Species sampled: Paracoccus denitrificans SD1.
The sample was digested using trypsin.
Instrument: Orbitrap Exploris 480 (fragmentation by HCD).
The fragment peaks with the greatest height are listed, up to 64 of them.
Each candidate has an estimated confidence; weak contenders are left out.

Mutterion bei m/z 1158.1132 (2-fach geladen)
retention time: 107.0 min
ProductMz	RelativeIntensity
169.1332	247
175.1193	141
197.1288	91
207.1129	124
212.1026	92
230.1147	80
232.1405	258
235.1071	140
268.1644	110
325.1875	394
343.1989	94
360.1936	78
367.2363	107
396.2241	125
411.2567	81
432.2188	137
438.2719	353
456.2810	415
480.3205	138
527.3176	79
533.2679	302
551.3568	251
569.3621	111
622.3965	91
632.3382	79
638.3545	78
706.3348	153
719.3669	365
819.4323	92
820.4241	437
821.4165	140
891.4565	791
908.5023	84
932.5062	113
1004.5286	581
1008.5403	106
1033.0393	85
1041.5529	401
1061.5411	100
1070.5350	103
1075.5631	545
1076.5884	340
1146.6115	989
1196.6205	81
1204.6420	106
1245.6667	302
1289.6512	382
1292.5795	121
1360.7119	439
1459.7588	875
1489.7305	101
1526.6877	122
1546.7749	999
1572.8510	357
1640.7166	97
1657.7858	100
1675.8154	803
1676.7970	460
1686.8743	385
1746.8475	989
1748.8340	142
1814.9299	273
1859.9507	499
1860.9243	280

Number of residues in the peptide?
Length: 24 residues.

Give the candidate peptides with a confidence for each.
AASILLAEGEDVAALATSVTAEGR
Confidence: 99%

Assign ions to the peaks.
175.12 y1, 212.10 b3-H2O, 230.11 b3, 232.14 y2, 325.19 b4-H2O, 343.20 b4, 432.22 y4, 438.27 b5-H2O, 456.28 b5, 533.27 y5, 551.36 b6-H2O, 569.36 b6, 622.40 b7-H2O, 632.34 y6, 719.37 y7, 820.42 y8, 891.46 y9, 1004.53 y10, 1070.54 b11, 1075.56 y11, 1146.61 y12, 1245.67 y13, 1360.71 y14, 1489.73 y15, 1546.77 y16, 1657.79 y17-H2O, 1675.82 y17, 1746.85 y18, 1859.95 y19

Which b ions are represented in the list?
b3, b4, b5, b6 and b11.